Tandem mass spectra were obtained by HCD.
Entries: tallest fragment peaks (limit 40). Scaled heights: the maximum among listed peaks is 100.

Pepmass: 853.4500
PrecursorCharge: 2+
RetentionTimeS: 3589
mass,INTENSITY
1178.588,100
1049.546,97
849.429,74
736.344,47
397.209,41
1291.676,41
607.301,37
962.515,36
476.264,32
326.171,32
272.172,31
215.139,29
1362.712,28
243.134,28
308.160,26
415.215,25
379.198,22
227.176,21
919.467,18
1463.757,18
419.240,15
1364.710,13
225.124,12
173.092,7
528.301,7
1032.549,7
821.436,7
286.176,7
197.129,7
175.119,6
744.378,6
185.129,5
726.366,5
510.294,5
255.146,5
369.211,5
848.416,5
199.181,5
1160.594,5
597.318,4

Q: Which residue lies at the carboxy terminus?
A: The residue is arginine (R).

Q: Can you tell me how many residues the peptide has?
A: It has 15 residues.

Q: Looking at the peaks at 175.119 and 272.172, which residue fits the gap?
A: They sit 97.053 apart, and that matches proline (P) (residue mass 97.053).

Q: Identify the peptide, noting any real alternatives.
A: {"ELTALESLIEMGFPR": "99%"}

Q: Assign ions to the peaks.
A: 173.09 [internal-TA] | 175.12 [y1] | 185.13 [internal-AL] | 199.18 [internal-LI-CO] | 215.14 [a2] | 225.12 [b2-H2O] | 227.18 [internal-LI] | 243.13 [b2] | 255.15 [y2-NH3] | 272.17 [y2] | 286.18 [internal-LTA] | 326.17 [b3-H2O] | 397.21 [b4-H2O] | 415.22 [b4] | 419.24 [y3] | 476.26 [y4] | 510.29 [b5-H2O] | 528.30 [b5] | 607.30 [y5] | 726.37 [b7-H2O] | 736.34 [y6] | 744.38 [b7] | 849.43 [y7] | 962.52 [y8] | 1049.55 [y9] | 1178.59 [y10] | 1291.68 [y11] | 1362.71 [y12] | 1463.76 [y13]

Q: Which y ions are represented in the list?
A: y1, y2, y3, y4, y5, y6, y7, y8, y9, y10, y11, y12 and y13.

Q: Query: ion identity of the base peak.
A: Peak m/z 1178.588 -> y10: the last 10 residues (ESLIEMGFPR), charge 1+.

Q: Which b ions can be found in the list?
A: b2, b4, b5 and b7.